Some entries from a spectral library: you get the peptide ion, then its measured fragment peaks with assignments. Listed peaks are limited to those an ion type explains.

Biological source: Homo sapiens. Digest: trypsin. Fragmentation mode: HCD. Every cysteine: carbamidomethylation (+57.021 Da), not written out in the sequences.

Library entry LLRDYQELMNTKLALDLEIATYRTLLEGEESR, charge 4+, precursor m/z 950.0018
230.150 5 int. TK
262.149 23 y2
391.194 7 y3
459.737 13 b7²⁺
516.277 7 b8²⁺
577.254 15 y5
581.796 5 b9²⁺
744.384 5 b12-H2O²⁺
744.879 7 b12-NH3²⁺
753.388 7 b12²⁺
753.890 12 b12²⁺ M+1
762.882 6 y13²⁺
789.424 14 b6
800.924 13 b13-H2O²⁺
801.423 16 b13-NH3²⁺
807.437 7 y21³⁺
809.930 47 b13²⁺
819.424 21 y14²⁺
845.448 23 b14²⁺
883.946 17 y15²⁺
918.462 41 b7
940.488 39 y16²⁺
945.493 6 prec-H2O⁴⁺
945.742 36 prec-NH3⁴⁺
945.992 49 prec-NH3⁴⁺ M+1
946.242 51 prec-NH3⁴⁺ M+2
959.508 12 b16²⁺
998.001 49 y17²⁺
1031.542 36 b8
1054.549 49 y18²⁺
1090.062 100 y19²⁺
1146.601 100 y20²⁺
1162.589 36 b9
1210.648 16 y21²⁺
1211.147 35 y21²⁺ M+1
1261.166 6 y22²⁺
1276.629 23 b10
1377.672 23 b11
Probability: 99%

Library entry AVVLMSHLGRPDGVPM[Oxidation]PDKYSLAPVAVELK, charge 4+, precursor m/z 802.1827
110.072 12 Imm-H
129.102 74 y1-H2O
130.086 19 y1-NH3
136.076 33 Imm-Y
143.118 100 a2
147.113 31 y1
171.113 94 b2
185.164 16 int. VL-CO
201.123 13 int. SL
213.159 16 int. VL
245.095 15 int. PM[Oxidation]
260.196 37 y2
268.165 18 int. APV
270.181 76 b3
341.182 20 int. PDK
371.229 15 y3-H2O
383.265 21 b4
389.239 13 y3
496.276 13 int. PVAVE
559.347 13 y5
716.888 32 b14²⁺
755.471 68 y7
765.429 14 b15²⁺
826.506 34 y8
838.934 21 b16²⁺
839.433 26 b16²⁺ M+1
887.479 20 y16²⁺
898.145 12 y25³⁺
939.601 13 y9
941.824 18 y26³⁺
942.158 37 y26³⁺ M+1
944.977 17 b18²⁺
979.525 18 y27³⁺
1012.548 16 y28³⁺
1026.623 41 y10
1189.685 30 y11
Probability: 99%

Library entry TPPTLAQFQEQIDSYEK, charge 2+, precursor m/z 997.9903
101.071 9 Imm-Q
120.081 19 Imm-F
129.102 35 y1-H2O
130.086 12 y1-NH3
136.076 27 Imm-Y
147.113 21 y1
171.113 100 a2
181.097 19 b2-H2O
199.108 62 b2
258.144 13 y2-H2O
276.157 15 y2
278.150 19 b3-H2O
296.161 21 b3
379.196 17 b4-H2O
397.207 17 b4
409.248 12 int. PPTL
439.219 13 y3
480.283 13 int. PPTLA
492.284 17 b5-H2O
510.294 14 b5
526.251 35 y4
563.317 15 b6-H2O
581.333 13 b6
641.276 25 y5
754.362 13 y6
882.422 13 y7
898.935 10 y15²⁺
938.957 9 y16-NH3²⁺
947.465 65 y16²⁺
1011.454 16 y8
1122.496 9 y9-NH3
1139.528 16 y9
1286.585 24 y10
1397.609 9 y11-NH3
1398.607 9 y11-NH3 M+1
1414.653 15 y11
1485.694 26 y12
1796.852 20 y15
1797.870 25 y15 M+1
Probability: 99%